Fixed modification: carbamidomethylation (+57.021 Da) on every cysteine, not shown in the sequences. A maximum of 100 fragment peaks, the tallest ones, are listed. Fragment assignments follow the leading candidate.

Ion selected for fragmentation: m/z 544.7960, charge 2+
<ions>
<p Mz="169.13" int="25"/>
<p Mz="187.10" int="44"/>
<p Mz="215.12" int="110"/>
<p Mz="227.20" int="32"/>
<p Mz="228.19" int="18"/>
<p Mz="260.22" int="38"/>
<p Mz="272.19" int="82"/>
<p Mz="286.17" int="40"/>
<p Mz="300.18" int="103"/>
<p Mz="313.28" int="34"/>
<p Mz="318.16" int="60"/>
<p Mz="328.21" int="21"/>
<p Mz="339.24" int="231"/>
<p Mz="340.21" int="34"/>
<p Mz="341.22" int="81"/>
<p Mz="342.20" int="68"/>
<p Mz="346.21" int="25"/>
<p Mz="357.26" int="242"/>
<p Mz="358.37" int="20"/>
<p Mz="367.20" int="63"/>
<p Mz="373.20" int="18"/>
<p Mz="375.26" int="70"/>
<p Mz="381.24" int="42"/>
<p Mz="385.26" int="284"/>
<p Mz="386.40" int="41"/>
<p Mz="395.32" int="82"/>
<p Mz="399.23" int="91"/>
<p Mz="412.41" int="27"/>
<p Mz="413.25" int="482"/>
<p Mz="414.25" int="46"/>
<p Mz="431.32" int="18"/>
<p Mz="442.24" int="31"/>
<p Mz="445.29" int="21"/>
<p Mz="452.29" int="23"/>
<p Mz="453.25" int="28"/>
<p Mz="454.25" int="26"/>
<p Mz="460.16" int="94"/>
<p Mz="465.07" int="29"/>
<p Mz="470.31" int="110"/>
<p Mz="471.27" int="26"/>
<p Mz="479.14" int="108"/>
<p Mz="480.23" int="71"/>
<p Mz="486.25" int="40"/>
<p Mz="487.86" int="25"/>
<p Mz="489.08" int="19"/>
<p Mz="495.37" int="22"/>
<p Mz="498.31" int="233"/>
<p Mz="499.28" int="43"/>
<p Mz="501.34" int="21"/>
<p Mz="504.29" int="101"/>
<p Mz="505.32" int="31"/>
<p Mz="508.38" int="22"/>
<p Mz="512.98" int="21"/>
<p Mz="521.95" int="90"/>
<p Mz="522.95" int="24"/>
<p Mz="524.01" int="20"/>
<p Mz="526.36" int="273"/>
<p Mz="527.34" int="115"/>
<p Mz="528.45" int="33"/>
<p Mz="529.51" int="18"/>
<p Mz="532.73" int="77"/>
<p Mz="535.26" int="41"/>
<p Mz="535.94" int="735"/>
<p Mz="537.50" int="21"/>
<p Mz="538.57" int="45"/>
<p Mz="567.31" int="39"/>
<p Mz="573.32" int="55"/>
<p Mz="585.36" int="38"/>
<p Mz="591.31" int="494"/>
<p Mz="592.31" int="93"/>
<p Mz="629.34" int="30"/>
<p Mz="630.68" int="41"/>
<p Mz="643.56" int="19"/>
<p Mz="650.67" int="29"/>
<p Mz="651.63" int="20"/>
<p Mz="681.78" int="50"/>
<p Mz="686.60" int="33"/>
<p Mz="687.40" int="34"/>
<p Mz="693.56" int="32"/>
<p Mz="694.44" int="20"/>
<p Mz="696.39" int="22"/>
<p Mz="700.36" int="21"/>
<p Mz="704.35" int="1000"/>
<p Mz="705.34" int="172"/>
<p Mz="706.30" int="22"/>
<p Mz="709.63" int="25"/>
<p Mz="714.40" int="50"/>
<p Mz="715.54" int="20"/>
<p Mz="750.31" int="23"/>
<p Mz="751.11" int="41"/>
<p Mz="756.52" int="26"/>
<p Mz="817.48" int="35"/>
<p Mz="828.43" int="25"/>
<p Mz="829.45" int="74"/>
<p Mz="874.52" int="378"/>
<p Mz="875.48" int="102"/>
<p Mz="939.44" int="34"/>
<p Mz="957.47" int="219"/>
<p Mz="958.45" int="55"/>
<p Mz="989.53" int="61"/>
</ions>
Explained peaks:
y2 +KL	260.22
y3 +D	375.26
y4 +E	504.29
y5 +S	591.31
y6 +L	704.35
y7 +I	817.48
y8 +G	874.52
y9 +D	989.53
b2 +VD	215.12
b3 +G	272.19
b4 +I	385.26
b5 +L	498.31
b6 +S	585.36
b7 +E	714.40
b8 +D	829.45
b9 +K	957.47
y5-H2O	573.32
y6-NH3	687.40
b4-H2O	367.20
b6-H2O	567.31
b7-H2O	696.39
b9-H2O	939.44
a2	187.10
a4 or y3-H2O	357.26
a5 or b9-H2O^2	470.31
p-H2O^2	535.94
b4 iso1	386.40
b5 iso1	499.28
y4 iso1	505.32
y5 iso1	592.31
y6 iso1	705.34
b7 iso1	715.54
y8 iso1	875.48
b9 iso1	958.45
Hits:
1. VDGILSEDKL (prob. 99%)
Mods: none; Molecular formula: C47H81N11O18; Monoisotopic mass: 1087.5761 Da; Precursor error: +1.2 ppm; Intensity explained: 60%; Cleavages seen: 9 of 9; Precursor neutral mass: 1087.577 Da; Specificity: one end was not made by the enzyme; Order not shown by the fragments: none

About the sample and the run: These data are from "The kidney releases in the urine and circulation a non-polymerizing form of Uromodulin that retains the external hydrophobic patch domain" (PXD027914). The sample was sourced from Homo sapiens. The sample: method: Orbitrap Fusion Lumos, chymotrypsin digest, CID. Proteins were subjected to digestion with chymotrypsin. The spectra were recorded with CID fragmentation. Fragment m/z values are accurate only to about 0.5.